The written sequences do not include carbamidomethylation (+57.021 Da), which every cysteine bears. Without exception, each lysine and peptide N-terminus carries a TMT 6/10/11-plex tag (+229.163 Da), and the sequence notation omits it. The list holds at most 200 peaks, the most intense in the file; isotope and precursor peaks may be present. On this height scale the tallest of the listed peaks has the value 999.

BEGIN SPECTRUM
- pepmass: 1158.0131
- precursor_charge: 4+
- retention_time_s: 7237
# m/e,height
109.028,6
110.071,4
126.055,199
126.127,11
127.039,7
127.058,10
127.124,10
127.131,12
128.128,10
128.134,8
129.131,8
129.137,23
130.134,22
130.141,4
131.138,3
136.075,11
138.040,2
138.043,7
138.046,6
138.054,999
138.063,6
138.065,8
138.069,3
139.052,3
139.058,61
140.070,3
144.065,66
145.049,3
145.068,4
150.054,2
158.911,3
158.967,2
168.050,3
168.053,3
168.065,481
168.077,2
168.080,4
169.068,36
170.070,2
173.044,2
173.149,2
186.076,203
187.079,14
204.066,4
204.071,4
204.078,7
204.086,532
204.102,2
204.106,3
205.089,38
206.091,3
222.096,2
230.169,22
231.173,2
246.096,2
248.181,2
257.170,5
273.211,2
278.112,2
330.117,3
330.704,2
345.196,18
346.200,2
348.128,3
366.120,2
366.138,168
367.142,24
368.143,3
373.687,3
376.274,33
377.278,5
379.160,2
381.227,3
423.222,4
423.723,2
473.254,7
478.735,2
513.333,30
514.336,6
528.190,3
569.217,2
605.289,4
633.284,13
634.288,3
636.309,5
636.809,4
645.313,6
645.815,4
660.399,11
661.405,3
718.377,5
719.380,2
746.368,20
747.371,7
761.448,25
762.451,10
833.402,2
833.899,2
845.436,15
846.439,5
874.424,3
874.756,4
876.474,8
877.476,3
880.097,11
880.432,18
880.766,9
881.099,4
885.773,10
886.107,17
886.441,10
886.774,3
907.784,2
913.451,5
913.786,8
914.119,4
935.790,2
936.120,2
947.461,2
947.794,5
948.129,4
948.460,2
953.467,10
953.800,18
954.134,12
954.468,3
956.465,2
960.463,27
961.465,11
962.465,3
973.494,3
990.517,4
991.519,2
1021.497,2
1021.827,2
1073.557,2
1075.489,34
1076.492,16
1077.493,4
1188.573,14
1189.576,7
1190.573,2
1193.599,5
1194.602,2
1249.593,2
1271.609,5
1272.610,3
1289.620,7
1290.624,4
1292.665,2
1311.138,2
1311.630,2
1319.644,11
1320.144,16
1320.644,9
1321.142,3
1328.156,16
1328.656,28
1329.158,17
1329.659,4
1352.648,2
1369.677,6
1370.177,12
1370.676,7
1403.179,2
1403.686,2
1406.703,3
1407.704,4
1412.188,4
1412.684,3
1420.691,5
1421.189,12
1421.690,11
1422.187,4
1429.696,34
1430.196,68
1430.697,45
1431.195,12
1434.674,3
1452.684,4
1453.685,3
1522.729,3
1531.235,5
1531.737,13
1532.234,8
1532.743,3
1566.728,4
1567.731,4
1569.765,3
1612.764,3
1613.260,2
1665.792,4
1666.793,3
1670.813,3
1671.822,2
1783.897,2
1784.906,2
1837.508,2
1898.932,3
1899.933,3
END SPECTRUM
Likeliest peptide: DQCIVDDITYNVNDTFHK carrying about 1972 Da of N-glycan of unsettled composition, taking the precursor as the M+2 isotope peak (confidence 0.90)
Neutral mass: 4628.023 Da
Peaks accounted for:
* 376.274 = y1 +K
* 513.333 = y2 +H
* 660.399 = y3 +F
* 761.448 = y4 +T
* 345.196 = b1 +D
* 633.284 = b3 +QC
* 746.368 = b4 +I
* 845.436 = b5 +V
* 960.463 = b6 +D
* 1075.489 = b7 +D
* 1188.573 = b8 +I
* 718.377 = a4
* 138.054 = HexNAc fragment
* 144.065 = HexNAc fragment
* 168.065 = HexNAc-2H2O
* 186.076 = HexNAc-H2O
* 204.086 = HexNAc
* 366.138 = HexHexNAc
* 953.467 = Y1+++
* 1328.156 = Y0++
* 1429.696 = Y1++
* 278.112 = int YN
* 379.160 = int TYN
* 136.075 = immonium Y
* 230.169 = tag ion
* 126.127 = tag reporter
* 127.124 = tag reporter
* 127.131 = tag reporter
* 128.128 = tag reporter
* 128.134 = tag reporter
* 129.131 = tag reporter
* 129.137 = tag reporter
* 130.134 = tag reporter
* 130.141 = tag reporter
* 131.138 = tag reporter
* 145.068 = HexNAc fragment M+1
* 169.068 = HexNAc-2H2O M+1
* 170.070 = HexNAc-2H2O M+2
* 187.079 = HexNAc-H2O M+1
* 205.089 = HexNAc M+1
* 206.091 = HexNAc M+2
* 231.173 = tag ion M+1
* 346.200 = b1 M+1
* 367.142 = HexHexNAc M+1
* 368.143 = HexHexNAc M+2
* 377.278 = y1 M+1
* 514.336 = y2 M+1
* 634.288 = b3 M+1
* 661.405 = y3 M+1
* 719.380 = a4 M+1
* 747.371 = b4 M+1
* 762.451 = y4 M+1
* 846.439 = b5 M+1
* 953.800 = Y1+++ M+1
* 954.134 = Y1+++ M+2
* 954.468 = Y1+++ M+3
* 961.465 = b6 M+1
* 962.465 = b6 M+2
* 1076.492 = b7 M+1
* 1077.493 = b7 M+2
* 1189.576 = b8 M+1
* 1190.573 = b8 M+2
* 1328.656 = Y0++ M+1
* 1329.158 = Y0++ M+2
* 1329.659 = Y0++ M+3
* 1430.196 = Y1++ M+1
* 1430.697 = Y1++ M+2
* 1431.195 = Y1++ M+3

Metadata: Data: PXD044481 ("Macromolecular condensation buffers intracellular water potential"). The sample was sourced from Mus musculus. Sample conditions: material: primary lung fibroblasts; tmt channels: control, hypoosmotic, hyperosmotic, low temperature, high temperature (duplicates) mixed in one run. enzyme=trypsin. Which instrument and fragmentation? Q Exactive and HCD.